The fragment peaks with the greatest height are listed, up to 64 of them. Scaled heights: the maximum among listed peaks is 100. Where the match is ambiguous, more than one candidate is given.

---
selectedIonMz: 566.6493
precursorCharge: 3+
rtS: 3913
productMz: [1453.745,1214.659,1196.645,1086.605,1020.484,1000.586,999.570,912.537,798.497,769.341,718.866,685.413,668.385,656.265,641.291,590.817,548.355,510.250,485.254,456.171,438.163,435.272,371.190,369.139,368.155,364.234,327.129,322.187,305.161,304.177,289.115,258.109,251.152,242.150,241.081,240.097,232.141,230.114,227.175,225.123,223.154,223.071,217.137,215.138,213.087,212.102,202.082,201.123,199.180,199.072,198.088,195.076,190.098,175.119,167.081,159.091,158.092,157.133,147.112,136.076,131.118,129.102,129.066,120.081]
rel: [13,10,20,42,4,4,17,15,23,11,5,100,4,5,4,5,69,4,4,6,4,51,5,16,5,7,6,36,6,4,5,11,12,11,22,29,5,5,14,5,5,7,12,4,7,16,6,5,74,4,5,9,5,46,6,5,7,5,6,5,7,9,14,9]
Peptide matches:
1. ILQEQSSNLHLIFR (99%)
Chemical formula: C76H124N22O22 | Calculated mass: 1696.9261 Da | Error: +0.0 ppm | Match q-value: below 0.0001 | Protein: Transport permease protein (BG04_3411, A0A0B6A880) | Taxon: Priestia megaterium | Measured neutral mass: 1696.926 Da
Fragment annotation: y5 at 685.41, a2 at 199.18, y4 at 548.36, y3 at 435.27, y1 at 175.12, y9 at 1086.61, y2 at 322.19, int. QE-18 at 240.10, y6 at 798.50, y10-18 at 1196.65, y8 at 999.57, y7 at 912.54, b2 at 227.18, y12-18 at 1453.75, int. LH at 251.15, int. QE at 258.11, int. LQ at 242.15, y10 at 1214.66, immonium F at 120.08, int. LHL at 364.23, y1-17 at 158.09, y2-17 at 305.16, int. SN at 202.08, int. LH-28 at 223.15, int. QE-28 at 230.11, int. SSN at 289.12, int. LQE at 371.19, y2-18 at 304.18, y5-17 at 668.39

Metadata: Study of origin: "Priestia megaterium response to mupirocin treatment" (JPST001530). The sample is from Priestia megaterium NBRC 15308 = ATCC 14581. Recorded for this sample: strain: NBRC 15308 (ATCC 14581). The sample was digested using trypsin. The experiment used Q Exactive as its mass spectrometer.